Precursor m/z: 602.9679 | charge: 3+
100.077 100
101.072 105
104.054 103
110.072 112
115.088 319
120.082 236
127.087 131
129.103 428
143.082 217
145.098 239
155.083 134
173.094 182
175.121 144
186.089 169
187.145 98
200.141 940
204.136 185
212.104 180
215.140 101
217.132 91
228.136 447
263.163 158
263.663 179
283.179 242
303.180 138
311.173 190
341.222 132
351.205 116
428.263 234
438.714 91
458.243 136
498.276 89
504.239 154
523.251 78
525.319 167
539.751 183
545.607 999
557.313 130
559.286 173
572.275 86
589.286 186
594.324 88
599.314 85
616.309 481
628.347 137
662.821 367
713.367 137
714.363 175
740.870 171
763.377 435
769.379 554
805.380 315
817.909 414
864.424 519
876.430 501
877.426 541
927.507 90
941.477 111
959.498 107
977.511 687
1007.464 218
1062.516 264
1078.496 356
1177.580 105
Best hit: ATPGGVFVAMAGSKDDGAR
P(correct): 99%
Modified residues: none
Calculated mass: 1805.8730 Da
Share of listed intensity explained: 45%
Backbone bonds with an ion: 11 of 18
Residues whose order the peaks leave open: A1-T2, G5-V6, G12-D16, G17-A18
Peak assignments: 104.054 = M immonium; 120.082 = F immonium; 145.098 = a2; 155.083 = b2-H2O; 173.094 = b2; 175.121 = y1; 212.104 = PGG internal; 303.180 = y3; 311.173 = PGGV internal; 438.714 = y9²⁺; 458.243 = PGGVF internal; 504.239 = y10²⁺; 539.751 = y11²⁺; 545.607 = y17³⁺; 557.313 = PGGVFV internal; 589.286 = y12²⁺; 662.821 = y13²⁺; 740.870 = y15²⁺; 769.379 = y16²⁺; 805.380 = y8; 817.909 = y17²⁺; 876.430 = y9; 877.426 = y9 13C; 1007.464 = y10; 1078.496 = y11; 1177.580 = y12

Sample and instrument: Sample conditions: material: cells; genotype: wild type; treatment: electron donor: ethanol; dose: 20 mM; medium: sulfate basal medium with cobalt and vitamin B12; time: mid-exponential phase. The proteins were cleaved with trypsin. Which instrument and fragmentation? Orbitrap Exploris 480 and HCD.